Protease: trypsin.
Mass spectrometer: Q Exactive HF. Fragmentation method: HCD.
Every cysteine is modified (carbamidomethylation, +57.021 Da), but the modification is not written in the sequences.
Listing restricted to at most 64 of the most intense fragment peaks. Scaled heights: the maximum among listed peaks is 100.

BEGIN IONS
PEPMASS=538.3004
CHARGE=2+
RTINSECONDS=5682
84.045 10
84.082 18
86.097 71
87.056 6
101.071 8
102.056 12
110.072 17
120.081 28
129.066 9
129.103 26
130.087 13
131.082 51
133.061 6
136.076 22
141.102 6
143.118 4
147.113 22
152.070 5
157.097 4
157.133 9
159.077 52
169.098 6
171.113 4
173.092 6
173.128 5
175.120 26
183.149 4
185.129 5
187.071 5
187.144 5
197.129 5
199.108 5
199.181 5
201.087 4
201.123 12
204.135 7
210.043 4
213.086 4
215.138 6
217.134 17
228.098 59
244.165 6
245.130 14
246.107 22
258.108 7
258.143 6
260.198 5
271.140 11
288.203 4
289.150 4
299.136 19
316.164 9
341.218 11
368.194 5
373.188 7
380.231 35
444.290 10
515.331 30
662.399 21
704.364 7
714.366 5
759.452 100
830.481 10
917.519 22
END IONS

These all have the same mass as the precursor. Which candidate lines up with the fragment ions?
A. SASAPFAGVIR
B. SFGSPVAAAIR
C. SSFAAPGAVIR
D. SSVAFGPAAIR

(A)
b and y ions matched in the spectrum: 11 for A, 2 for B, 3 for C and 2 for D.

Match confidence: 0.99
Matched peaks:
* 86.097 = imm(L/I)
* 101.071 = int. AG-CO
* 120.081 = imm(F)
* 129.066 = int. AG
* 129.103 = int. GV-CO
* 131.082 = a2+
* 141.102 = int. AP-CO
* 157.097 = int. GV
* 159.077 = b2+
* 169.098 = int. AP
* 175.120 = y1+
* 217.134 = int. PF-CO
* 228.098 = b3-H2O+
* 245.130 = int. PF
* 246.107 = b3+
* 288.203 = y2+
* 299.136 = b4-H2O+
* 316.164 = int. APF
* 341.218 = int. AGVI
* 373.188 = int. PFAG
* 380.231 = y7++
* 444.290 = y4+
* 515.331 = y5+
* 662.399 = y6+
* 759.452 = y7+
* 830.481 = y8+
* 917.519 = y9+